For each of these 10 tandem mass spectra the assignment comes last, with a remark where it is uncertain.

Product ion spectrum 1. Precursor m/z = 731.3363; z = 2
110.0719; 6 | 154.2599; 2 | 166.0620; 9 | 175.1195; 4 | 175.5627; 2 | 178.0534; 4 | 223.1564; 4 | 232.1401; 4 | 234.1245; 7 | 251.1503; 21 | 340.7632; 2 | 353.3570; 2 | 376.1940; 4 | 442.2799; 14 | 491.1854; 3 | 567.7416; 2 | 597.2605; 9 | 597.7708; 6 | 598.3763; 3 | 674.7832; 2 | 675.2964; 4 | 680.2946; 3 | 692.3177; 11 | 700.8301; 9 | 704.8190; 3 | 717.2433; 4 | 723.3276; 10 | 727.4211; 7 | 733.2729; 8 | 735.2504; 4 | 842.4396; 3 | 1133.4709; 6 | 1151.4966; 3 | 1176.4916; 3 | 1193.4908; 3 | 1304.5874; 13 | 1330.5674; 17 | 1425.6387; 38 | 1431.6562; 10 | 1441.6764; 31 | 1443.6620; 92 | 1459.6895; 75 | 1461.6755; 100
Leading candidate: IHSEEDERPIGR with an aluminium ion in place of three protons (+23.958 Da) (unlocalised) (0.90)
Annotated peaks:
m/z 110.0719: immonium H
m/z 175.1195: y1
m/z 223.1564: a2
m/z 232.1401: y2
m/z 251.1503: b2
m/z 442.2799: y4
m/z 491.1854: b4
m/z 597.2605: y10-H2O 2+
m/z 598.3763: y5
m/z 674.7832: y11 2+
m/z 717.2433: b6-H2O
m/z 727.4211: y6
m/z 735.2504: b6
m/z 842.4396: y7
m/z 1193.4908: y10-H2O
m/z 1330.5674: y11-H2O

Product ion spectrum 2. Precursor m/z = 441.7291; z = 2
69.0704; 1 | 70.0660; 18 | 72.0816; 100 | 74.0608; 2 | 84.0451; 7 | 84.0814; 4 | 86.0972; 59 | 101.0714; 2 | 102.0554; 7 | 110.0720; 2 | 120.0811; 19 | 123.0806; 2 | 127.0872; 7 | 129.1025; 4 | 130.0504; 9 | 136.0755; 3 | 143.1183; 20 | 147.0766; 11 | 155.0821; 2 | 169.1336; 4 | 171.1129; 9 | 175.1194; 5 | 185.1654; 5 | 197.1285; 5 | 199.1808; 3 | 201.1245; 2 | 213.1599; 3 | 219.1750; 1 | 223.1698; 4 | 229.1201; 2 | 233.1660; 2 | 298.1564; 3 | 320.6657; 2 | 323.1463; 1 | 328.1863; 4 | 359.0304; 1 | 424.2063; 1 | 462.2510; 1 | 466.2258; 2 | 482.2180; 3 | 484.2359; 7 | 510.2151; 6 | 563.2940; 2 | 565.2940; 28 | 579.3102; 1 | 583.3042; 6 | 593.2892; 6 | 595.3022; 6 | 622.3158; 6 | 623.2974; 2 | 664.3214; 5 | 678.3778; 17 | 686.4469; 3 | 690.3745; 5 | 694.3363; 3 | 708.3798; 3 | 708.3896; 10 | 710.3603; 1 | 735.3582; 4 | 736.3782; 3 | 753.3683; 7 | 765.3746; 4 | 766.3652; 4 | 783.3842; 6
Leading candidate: VADISLLQ plus an aluminium ion in place of three protons (+23.958 Da), site not determined (0.45)
Annotated peaks:
m/z 72.0816: immonium V
m/z 84.0451: immonium Q-NH3
m/z 86.0972: immonium L/I
m/z 101.0714: immonium Q
m/z 130.0504: y1-NH3
m/z 143.1183: a2
m/z 147.0766: y1
m/z 171.1129: b2
m/z 201.1245: int IS
m/z 482.2180: a5
m/z 510.2151: b5
m/z 595.3022: a6
m/z 623.2974: b6
m/z 694.3363: y6-H2O
m/z 708.3896: a7
m/z 736.3782: b7
m/z 765.3746: y7-H2O
m/z 783.3842: y7

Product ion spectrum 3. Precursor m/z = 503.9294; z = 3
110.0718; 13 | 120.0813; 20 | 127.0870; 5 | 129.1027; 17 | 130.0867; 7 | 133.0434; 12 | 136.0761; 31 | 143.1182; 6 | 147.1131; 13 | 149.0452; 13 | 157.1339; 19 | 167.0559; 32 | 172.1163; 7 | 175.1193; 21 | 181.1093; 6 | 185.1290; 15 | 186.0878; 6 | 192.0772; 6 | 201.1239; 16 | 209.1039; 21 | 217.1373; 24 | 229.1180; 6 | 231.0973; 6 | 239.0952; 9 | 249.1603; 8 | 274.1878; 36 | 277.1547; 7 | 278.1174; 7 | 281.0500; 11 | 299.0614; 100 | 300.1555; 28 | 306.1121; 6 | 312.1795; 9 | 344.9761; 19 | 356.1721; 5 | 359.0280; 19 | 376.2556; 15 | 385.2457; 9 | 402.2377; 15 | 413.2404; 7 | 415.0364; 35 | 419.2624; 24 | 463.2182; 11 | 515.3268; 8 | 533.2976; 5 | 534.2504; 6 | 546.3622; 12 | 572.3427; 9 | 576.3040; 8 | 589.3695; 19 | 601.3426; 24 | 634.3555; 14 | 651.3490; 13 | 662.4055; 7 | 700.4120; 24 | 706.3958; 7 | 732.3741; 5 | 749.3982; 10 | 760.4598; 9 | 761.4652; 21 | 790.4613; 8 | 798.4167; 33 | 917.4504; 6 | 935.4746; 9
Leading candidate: IADIYANC(cam)GITK(carb)K (0.90)
Formula: C65H108N18O21S
Monoisotopic mass: 1508.7657 Da
Error: +0.4 ppm
Bond coverage: 8 of 12
Annotated peaks:
m/z 129.1027: y1-H2O
m/z 130.0867: y1-NH3
m/z 133.0434: immonium C(cam)
m/z 136.0761: immonium Y
m/z 147.1131: y1
m/z 157.1339: a2
m/z 185.1290: b2
m/z 300.1555: b3
m/z 385.2457: a4
m/z 402.2377: y3-NH3
m/z 413.2404: b4
m/z 419.2624: y3
m/z 463.2182: int ADIY
m/z 572.3427: y5-NH3
m/z 576.3040: b5
m/z 589.3695: y5
m/z 732.3741: y6-NH3
m/z 749.3982: y6
m/z 917.4504: y8-NH3

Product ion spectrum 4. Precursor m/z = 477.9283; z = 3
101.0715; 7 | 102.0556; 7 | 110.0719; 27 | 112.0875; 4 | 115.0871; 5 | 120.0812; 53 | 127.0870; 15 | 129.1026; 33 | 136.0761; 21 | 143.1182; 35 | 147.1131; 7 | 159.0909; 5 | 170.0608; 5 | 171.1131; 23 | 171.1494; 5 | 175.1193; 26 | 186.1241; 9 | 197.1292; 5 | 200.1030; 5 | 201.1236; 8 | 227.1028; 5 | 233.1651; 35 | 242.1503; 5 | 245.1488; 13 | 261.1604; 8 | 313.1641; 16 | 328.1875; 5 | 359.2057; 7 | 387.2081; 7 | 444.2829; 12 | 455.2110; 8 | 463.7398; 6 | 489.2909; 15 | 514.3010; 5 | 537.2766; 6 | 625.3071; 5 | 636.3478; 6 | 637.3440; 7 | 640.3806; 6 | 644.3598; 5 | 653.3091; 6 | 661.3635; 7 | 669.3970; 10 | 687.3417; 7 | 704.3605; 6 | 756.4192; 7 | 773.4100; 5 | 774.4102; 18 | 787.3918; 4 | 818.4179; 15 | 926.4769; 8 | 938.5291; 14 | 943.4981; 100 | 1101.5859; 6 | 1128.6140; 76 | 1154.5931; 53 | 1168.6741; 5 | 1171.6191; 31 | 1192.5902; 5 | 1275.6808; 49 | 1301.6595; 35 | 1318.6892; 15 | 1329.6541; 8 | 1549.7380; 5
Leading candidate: LFGK(carb)PEIDGTRR (0.80)
Annotated peaks:
m/z 102.0556: immonium E
m/z 112.0875: immonium R-NH3
m/z 120.0812: immonium F
m/z 175.1193: y1
m/z 227.1028: int PE
m/z 233.1651: a2
m/z 245.1488: b4 2+
m/z 261.1604: b2
m/z 359.2057: y6 2+
m/z 463.7398: b8-NH3 2+
m/z 489.2909: b4
m/z 926.4769: b8-NH3
m/z 943.4981: b8
m/z 1154.5931: y10-NH3
m/z 1171.6191: y10
m/z 1301.6595: y11-NH3
m/z 1318.6892: y11

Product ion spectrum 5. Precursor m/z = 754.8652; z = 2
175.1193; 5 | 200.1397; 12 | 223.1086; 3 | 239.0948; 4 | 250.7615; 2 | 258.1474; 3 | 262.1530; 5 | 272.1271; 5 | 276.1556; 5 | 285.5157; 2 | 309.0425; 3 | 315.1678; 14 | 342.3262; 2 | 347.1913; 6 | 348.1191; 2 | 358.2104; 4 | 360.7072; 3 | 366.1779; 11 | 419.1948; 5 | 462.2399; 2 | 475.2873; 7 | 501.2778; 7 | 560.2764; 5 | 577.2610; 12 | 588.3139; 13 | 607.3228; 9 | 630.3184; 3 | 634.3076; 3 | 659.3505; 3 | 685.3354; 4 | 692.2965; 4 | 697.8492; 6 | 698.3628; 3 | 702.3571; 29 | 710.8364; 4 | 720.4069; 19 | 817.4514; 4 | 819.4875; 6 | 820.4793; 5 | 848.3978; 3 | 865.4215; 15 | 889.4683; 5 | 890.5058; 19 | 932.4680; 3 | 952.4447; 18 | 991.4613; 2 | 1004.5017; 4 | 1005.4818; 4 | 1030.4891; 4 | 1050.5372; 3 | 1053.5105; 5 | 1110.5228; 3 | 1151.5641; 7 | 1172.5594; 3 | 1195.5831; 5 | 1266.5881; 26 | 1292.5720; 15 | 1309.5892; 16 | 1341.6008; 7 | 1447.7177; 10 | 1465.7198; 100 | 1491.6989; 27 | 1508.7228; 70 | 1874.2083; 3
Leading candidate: AKDFDDAVD(cam)KAEK (0.70)
Annotated peaks:
m/z 200.1397: b2
m/z 258.1474: y2-H2O
m/z 276.1556: y2
m/z 315.1678: b3
m/z 347.1913: y3
m/z 462.2399: b4
m/z 475.2873: y4
m/z 577.2610: b5
m/z 630.3184: y5-NH3
m/z 692.2965: b6
m/z 710.8364: y12-NH3 2+
m/z 817.4514: y7
m/z 932.4680: y8
m/z 1292.5720: y11-NH3
m/z 1309.5892: y11
m/z 1508.7228: precursor

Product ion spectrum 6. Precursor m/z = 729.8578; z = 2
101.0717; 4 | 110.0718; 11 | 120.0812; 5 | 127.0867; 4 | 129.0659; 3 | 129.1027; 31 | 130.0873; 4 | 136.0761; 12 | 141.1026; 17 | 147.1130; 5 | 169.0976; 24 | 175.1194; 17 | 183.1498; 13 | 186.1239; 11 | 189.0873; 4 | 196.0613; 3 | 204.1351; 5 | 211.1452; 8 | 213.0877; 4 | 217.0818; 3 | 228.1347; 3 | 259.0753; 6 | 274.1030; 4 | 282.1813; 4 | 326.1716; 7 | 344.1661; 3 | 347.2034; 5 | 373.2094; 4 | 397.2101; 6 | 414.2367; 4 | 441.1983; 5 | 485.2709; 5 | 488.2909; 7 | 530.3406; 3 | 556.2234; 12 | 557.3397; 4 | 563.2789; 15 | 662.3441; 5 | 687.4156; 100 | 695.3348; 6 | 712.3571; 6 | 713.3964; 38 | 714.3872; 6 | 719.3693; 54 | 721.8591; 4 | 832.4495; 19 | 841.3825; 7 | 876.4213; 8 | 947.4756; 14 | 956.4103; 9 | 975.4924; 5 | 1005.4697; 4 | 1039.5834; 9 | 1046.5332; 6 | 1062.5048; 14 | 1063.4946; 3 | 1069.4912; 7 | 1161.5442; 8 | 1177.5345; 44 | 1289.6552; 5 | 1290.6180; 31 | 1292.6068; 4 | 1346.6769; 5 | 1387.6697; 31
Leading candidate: APLDN(deam)DIGVSEATR (0.99)
Formula: C60H99N17O25
Monoisotopic mass: 1457.6998 Da
Error: +0.9 ppm
Bond coverage: 11 of 13
Annotated peaks:
m/z 141.1026: a2
m/z 169.0976: b2
m/z 175.1194: y1
m/z 183.1498: int PL-CO
m/z 189.0873: int SE-CO
m/z 211.1452: int PL
m/z 217.0818: int SE
m/z 282.1813: b3
m/z 326.1716: int PLD
m/z 347.2034: y3
m/z 397.2101: b4
m/z 441.1983: int PLDN(deam)
m/z 556.2234: int PLDN(deam)D
m/z 563.2789: y5
m/z 662.3441: y6
m/z 719.3693: y7
m/z 832.4495: y8
m/z 947.4756: y9
m/z 1062.5048: y10
m/z 1177.5345: y11
m/z 1290.6180: y12
m/z 1387.6697: y13

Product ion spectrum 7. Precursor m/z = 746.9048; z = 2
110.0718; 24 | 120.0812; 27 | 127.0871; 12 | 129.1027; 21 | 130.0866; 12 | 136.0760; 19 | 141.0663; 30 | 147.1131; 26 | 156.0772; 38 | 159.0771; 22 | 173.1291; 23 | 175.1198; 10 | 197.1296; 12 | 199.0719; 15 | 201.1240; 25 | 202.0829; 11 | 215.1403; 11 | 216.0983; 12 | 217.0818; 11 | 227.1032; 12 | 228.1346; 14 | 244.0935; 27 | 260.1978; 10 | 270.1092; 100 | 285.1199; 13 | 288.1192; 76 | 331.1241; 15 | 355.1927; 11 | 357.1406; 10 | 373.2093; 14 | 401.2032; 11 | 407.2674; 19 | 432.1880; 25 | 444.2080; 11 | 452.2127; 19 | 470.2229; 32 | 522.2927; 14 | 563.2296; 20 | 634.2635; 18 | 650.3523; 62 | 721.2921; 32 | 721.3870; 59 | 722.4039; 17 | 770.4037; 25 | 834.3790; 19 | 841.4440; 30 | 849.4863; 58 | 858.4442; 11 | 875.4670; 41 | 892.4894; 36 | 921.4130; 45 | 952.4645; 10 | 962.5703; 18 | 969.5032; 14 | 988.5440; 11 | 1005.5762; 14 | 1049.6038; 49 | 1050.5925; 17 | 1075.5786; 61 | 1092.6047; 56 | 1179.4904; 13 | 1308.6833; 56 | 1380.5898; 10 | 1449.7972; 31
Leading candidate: ASEISIK(carb)AGADFIK (0.90)
Formula: C66H109N17O22
Monoisotopic mass: 1491.7933 Da
Error: +1.2 ppm
Bond coverage: 11 of 13
Annotated peaks:
m/z 120.0812: immonium F
m/z 129.1027: y1-H2O
m/z 130.0866: y1-NH3
m/z 141.0663: b2-H2O
m/z 147.1131: y1
m/z 159.0771: b2
m/z 173.1291: int IS-CO
m/z 199.0719: int SE-H2O
m/z 201.1240: int IS
m/z 217.0818: int SE
m/z 244.0935: int GAD
m/z 260.1978: y2
m/z 270.1092: b3-H2O
m/z 288.1192: b3
m/z 373.2093: a4
m/z 401.2032: b4
m/z 407.2674: y3
m/z 470.2229: b5-H2O
m/z 522.2927: y4
m/z 650.3523: y6
m/z 721.3870: y7
m/z 875.4670: y8-NH3
m/z 892.4894: y8
m/z 988.5440: y9-NH3
m/z 1005.5762: y9
m/z 1075.5786: y10-NH3
m/z 1092.6047: y10

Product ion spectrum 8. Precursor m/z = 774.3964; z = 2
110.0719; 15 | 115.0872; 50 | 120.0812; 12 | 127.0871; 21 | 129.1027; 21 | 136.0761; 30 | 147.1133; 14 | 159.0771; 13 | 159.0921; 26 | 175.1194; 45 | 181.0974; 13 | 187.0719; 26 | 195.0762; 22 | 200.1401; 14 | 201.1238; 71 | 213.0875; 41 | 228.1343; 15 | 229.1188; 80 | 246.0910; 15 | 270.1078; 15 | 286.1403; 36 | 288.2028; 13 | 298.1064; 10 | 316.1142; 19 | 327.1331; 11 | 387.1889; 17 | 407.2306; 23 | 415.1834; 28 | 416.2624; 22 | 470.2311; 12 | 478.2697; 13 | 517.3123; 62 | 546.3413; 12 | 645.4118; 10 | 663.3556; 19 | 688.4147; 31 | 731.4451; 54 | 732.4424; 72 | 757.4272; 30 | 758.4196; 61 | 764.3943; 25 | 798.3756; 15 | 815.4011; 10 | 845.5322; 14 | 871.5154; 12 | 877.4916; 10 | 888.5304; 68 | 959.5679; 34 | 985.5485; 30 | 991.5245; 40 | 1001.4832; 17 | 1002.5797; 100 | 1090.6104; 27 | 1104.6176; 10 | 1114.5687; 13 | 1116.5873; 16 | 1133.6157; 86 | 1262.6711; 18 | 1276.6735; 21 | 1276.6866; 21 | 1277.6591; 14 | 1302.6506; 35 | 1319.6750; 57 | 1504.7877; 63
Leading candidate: VEGEMNLSK(carb)TQLR (0.85)
Formula: C63H110N20O23S
Monoisotopic mass: 1546.7773 Da
Error: +0.6 ppm
Bond coverage: 10 of 12
Annotated peaks:
m/z 159.0771: int EG-CO
m/z 175.1194: y1
m/z 187.0719: int EG
m/z 200.1401: int NL-CO
m/z 201.1238: a2
m/z 228.1343: int NL
m/z 229.1188: b2
m/z 246.0910: int MN
m/z 286.1403: b3
m/z 288.2028: y2
m/z 298.1064: int EGE-H2O
m/z 316.1142: int EGE
m/z 387.1889: a4
m/z 415.1834: b4
m/z 416.2624: y3
m/z 517.3123: y4
m/z 688.4147: y5
m/z 757.4272: y6-H2O
m/z 758.4196: y6-NH3
m/z 888.5304: y7
m/z 985.5485: y8-NH3
m/z 1002.5797: y8
m/z 1116.5873: y9-NH3
m/z 1133.6157: y9
m/z 1262.6711: y10
m/z 1302.6506: y11-NH3
m/z 1319.6750: y11

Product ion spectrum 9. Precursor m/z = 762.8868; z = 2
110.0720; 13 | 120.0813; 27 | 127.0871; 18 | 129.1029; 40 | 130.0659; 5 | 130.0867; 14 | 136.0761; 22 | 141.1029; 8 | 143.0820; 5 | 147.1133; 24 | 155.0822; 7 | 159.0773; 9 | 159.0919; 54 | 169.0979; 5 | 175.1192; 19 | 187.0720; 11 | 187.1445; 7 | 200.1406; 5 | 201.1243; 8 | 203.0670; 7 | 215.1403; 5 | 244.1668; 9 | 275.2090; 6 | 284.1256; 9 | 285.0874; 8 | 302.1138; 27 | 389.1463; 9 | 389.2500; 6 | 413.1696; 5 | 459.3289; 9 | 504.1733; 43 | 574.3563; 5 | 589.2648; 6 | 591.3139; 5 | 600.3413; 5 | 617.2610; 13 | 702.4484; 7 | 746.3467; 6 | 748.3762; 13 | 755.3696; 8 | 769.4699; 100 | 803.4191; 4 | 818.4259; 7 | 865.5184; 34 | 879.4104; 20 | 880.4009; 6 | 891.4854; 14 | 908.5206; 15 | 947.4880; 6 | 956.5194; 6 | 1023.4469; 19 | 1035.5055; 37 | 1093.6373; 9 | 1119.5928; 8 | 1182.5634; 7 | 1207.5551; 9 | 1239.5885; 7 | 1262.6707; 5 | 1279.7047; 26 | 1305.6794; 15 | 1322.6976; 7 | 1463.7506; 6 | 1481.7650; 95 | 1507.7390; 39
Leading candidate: SDWDIYK(carb)DIAKK (0.55)
Annotated peaks:
m/z 129.1029: y1-H2O
m/z 130.0867: y1-NH3
m/z 136.0761: immonium Y
m/z 147.1133: y1
m/z 159.0919: immonium W
m/z 203.0670: b2
m/z 275.2090: y2
m/z 389.1463: b3
m/z 459.3289: y4
m/z 504.1733: b4
m/z 574.3563: y5
m/z 589.2648: a5
m/z 617.2610: b5
m/z 891.4854: y7-NH3
m/z 908.5206: y7
m/z 1119.5928: y9-NH3
m/z 1305.6794: y10-NH3
m/z 1322.6976: y10

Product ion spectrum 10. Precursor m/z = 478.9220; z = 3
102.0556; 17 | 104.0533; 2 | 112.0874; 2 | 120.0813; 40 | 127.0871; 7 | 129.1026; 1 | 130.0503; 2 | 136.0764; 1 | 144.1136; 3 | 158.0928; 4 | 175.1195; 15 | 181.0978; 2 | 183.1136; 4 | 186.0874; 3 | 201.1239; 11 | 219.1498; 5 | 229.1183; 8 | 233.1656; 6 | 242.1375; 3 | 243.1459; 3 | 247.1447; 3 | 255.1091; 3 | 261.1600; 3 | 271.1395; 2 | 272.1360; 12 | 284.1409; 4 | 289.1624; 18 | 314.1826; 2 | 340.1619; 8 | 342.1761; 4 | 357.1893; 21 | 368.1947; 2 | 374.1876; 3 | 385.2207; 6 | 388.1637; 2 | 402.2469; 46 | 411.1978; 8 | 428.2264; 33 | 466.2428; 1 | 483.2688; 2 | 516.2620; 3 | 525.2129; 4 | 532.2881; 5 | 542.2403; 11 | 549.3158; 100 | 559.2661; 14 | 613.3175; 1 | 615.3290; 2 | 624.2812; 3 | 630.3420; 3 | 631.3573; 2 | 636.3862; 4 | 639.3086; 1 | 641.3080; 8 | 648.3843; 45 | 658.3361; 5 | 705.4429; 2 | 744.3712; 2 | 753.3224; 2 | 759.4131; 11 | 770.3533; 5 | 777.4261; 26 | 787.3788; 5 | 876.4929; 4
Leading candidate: NAK(carb)AMVEVFLNR (0.85)
Formula: C62H103N19O18S
Monoisotopic mass: 1433.7449 Da
Error: -0.5 ppm
Bond coverage: 10 of 11
Annotated peaks:
m/z 102.0556: immonium E
m/z 104.0533: immonium M
m/z 112.0874: immonium R-NH3
m/z 120.0813: immonium F
m/z 158.0928: a2
m/z 175.1195: y1
m/z 186.0874: b2
m/z 201.1239: int VE-CO
m/z 219.1498: int VF-CO
m/z 229.1183: int VE
m/z 233.1656: int FL-CO
m/z 243.1459: int AK(carb)
m/z 247.1447: int VF
m/z 261.1600: int FL
m/z 272.1360: y2-NH3
m/z 289.1624: y2
m/z 314.1826: int AK(carb)A
m/z 340.1619: b3-NH3
m/z 357.1893: b3
m/z 374.1876: int K(carb)AM
m/z 385.2207: y3-NH3
m/z 402.2469: y3
m/z 411.1978: b4-NH3
m/z 428.2264: b4
m/z 532.2881: y4-NH3
m/z 542.2403: b5-NH3
m/z 549.3158: y4
m/z 559.2661: b5
m/z 630.3420: a6
m/z 631.3573: y5-NH3
m/z 641.3080: b6-NH3
m/z 648.3843: y5
m/z 658.3361: b6
m/z 759.4131: y6-H2O
m/z 770.3533: b7-NH3
m/z 777.4261: y6
m/z 787.3788: b7
m/z 876.4929: y7

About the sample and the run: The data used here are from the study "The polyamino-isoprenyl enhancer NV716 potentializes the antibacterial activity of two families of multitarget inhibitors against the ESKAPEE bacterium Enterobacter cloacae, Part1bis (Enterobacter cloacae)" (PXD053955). Species sampled: Enterobacter cloacae. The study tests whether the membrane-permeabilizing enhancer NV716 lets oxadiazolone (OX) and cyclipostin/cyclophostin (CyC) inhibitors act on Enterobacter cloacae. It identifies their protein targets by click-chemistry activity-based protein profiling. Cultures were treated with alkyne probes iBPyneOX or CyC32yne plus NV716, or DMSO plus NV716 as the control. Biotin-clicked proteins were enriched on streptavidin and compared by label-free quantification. Cleavage enzyme: trypsin. Data acquired on Q Exactive Plus. The peak lists were processed by MaxQuant, which moves fragments of known charge to their 1+ m/z.